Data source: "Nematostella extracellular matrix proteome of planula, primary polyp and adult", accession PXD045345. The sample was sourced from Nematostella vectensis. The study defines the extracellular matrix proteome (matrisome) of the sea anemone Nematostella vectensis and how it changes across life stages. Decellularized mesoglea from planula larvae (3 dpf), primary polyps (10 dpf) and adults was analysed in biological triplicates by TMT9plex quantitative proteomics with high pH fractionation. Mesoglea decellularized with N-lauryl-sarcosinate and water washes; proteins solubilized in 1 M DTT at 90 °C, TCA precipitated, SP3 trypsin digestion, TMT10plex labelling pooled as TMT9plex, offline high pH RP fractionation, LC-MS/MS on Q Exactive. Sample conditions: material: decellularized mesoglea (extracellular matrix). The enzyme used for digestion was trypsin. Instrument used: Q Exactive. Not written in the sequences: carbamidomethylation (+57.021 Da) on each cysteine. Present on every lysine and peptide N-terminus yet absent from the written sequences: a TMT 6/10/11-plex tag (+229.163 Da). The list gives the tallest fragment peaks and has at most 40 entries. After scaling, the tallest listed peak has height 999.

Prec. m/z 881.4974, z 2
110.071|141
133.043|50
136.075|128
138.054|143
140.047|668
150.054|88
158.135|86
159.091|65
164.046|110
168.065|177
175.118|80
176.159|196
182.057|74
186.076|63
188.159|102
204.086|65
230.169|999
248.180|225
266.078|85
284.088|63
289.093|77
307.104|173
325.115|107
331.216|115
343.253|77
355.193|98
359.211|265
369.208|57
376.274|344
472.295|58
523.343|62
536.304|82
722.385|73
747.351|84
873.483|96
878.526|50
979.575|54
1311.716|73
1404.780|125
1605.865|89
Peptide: EPNNVTGLNAFK
Conf.: 90%
PTMs: only the fixed ones
Matched intensity: 33%
Protein match: Large ribosomal subunit protein eL28 (NEMVEDRAFT_v1g236761, A7RYT2)
Protein positions: 28-39
Protein's organism: Nematostella vectensis
Precursor neutral mass: 1760.980 Da
Stretches of unproven order: P2-V5, G7-A10
Fragment ions:
230.169  cleaved tag
331.216  a1
359.211  b1
376.274  y1
523.343  y2
878.526  y6
979.575  y7